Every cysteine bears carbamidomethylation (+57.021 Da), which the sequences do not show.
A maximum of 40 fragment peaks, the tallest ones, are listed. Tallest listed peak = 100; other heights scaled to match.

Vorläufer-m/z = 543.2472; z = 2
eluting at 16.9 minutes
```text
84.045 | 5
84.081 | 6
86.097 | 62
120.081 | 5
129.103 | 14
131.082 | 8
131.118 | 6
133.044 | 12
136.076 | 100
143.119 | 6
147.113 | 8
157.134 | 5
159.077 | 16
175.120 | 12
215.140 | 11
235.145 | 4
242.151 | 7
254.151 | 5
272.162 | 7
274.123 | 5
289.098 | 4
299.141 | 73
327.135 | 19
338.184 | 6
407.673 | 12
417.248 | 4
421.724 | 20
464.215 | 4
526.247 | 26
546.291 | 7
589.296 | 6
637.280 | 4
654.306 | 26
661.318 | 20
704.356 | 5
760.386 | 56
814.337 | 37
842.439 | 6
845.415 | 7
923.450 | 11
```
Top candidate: TGLCQGMYR
Match confidence: confident, 99%
Mods: only the fixed ones | Precursor error: +0.4 ppm | Share of listed intensity explained: 53% | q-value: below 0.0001
Fragment matches:
m/z 84.045: imm. Q-17
m/z 86.097: imm. L/I
m/z 131.082: a2
m/z 133.044: imm. C(cam)
m/z 136.076: imm. Y
m/z 159.077: b2
m/z 175.120: y1
m/z 254.151: b3-18
m/z 272.162: b3
m/z 274.123: internal LC
m/z 289.098: internal CQ
m/z 338.184: y2
m/z 407.673: y6(2+)
m/z 464.215: y7(2+)
m/z 526.247: y4
m/z 637.280: y5-17
m/z 654.306: y5
m/z 814.337: y6

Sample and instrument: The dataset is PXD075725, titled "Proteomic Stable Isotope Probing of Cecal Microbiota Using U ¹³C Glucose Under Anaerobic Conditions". Conditions of this sample: organism: mouse cecal microbiota; treatment: 100% U-13C glucose labelling; medium: deoxygenated M9 medium with 0.3 g/L sodium thioglycolate; setting: anaerobic incubation. The peptides come from proteins digested with trypsin. Spectra were acquired by HCD fragmentation; the instrument was Orbitrap Fusion Lumos.